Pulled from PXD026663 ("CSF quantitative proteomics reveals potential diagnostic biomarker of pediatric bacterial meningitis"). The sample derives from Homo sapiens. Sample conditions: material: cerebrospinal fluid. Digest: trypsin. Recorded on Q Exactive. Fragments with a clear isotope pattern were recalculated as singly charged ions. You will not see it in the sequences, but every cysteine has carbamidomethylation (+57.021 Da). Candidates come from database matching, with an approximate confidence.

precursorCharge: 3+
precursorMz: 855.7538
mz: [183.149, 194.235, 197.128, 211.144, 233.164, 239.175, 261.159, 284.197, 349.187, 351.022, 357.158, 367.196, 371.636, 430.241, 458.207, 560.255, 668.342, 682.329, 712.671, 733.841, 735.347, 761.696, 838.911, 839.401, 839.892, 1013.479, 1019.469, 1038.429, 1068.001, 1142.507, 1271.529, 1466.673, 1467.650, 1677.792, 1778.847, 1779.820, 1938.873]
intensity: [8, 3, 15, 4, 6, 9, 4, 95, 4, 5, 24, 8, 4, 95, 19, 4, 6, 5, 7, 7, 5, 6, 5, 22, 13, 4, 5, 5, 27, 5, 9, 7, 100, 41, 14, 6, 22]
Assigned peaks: no ion series assigned
Peptide candidates: none found
Precursor neutral mass: 2564.240 Da